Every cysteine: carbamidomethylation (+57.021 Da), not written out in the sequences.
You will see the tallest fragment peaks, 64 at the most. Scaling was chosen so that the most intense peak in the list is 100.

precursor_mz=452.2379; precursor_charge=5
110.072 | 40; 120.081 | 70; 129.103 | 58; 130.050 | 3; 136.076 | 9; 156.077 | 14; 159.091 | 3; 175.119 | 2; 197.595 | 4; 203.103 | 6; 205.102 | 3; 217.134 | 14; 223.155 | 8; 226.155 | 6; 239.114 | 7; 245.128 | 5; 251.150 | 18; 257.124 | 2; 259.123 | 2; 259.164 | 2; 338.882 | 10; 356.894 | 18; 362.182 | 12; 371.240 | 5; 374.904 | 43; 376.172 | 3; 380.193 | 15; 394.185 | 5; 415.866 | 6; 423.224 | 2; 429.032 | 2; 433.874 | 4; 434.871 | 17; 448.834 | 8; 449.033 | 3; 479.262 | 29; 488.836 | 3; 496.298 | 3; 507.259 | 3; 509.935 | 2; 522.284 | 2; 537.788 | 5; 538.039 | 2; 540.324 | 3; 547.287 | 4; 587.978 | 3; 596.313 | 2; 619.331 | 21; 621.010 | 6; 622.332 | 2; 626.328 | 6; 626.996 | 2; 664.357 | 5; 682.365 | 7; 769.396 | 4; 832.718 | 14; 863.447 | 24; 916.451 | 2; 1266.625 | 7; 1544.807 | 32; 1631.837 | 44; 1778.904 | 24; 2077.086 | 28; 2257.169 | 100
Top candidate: HLEVFSPRNEGKPFPKHTH
Confidence: high, 99%
Mods: none
Formula: C103H153N31O27
Calculated mass: 2256.1552 Da
Mass error: -0.9 ppm
Matched intensity: 65%
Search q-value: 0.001
Source protein: Desmoglein-2 (Dsg2, O55111)
Peak assignments:
110.072 | 40 = Imm-H; 120.081 | 70 = Imm-F; 129.103 | 58 = unassigned; 130.050 | 3 = unassigned; 136.076 | 9 = unassigned; 156.077 | 14 = y1; 159.091 | 3 = unassigned; 175.119 | 2 = unassigned; 197.595 | 4 = y3^2; 203.103 | 6 = unassigned; 205.102 | 3 = unassigned; 217.134 | 14 = int(PF-28); 223.155 | 8 = a2; 226.155 | 6 = int(KP); 239.114 | 7 = y2-18; 245.128 | 5 = int(PF); 251.150 | 18 = b2; 257.124 | 2 = y2; 259.123 | 2 = unassigned; 259.164 | 2 = unassigned; 338.882 | 10 = unassigned; 356.894 | 18 = unassigned; 362.182 | 12 = b3-18; 371.240 | 5 = unassigned; 374.904 | 43 = unassigned; 376.172 | 3 = y3-18; 380.193 | 15 = b3; 394.185 | 5 = y3; 415.866 | 6 = unassigned; 423.224 | 2 = y7-18^2; 429.032 | 2 = unassigned; 433.874 | 4 = unassigned; 434.871 | 17 = unassigned; 448.834 | 8 = precursor-17^5; 449.033 | 3 = precursor-17^5 13C; 479.262 | 29 = b4; 488.836 | 3 = unassigned; 496.298 | 3 = unassigned; 507.259 | 3 = unassigned; 509.935 | 2 = unassigned; 522.284 | 2 = unassigned; 537.788 | 5 = unassigned; 538.039 | 2 = unassigned; 540.324 | 3 = unassigned; 547.287 | 4 = unassigned; 587.978 | 3 = unassigned; 596.313 | 2 = unassigned; 619.331 | 21 = y5; 621.010 | 6 = unassigned; 622.332 | 2 = unassigned; 626.328 | 6 = b5; 626.996 | 2 = unassigned; 664.357 | 5 = unassigned; 682.365 | 7 = int(PRNEGK); 769.396 | 4 = unassigned; 832.718 | 14 = unassigned; 863.447 | 24 = y7; 916.451 | 2 = unassigned; 1266.625 | 7 = b11; 1544.807 | 32 = y13; 1631.837 | 44 = y14; 1778.904 | 24 = y15; 2077.086 | 28 = unassigned; 2257.169 | 100 = precursor

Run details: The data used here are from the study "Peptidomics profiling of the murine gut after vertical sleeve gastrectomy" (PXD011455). The analysed material came from Mus musculus. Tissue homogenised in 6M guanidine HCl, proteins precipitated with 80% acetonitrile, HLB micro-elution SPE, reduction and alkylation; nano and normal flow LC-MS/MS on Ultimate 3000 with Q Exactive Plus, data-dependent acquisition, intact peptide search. Sample conditions: extract: 80% acetonitrile supernatant, HLB solid phase extraction, reduced and alkylated peptides. Peptides analyzed as is, no protease digest.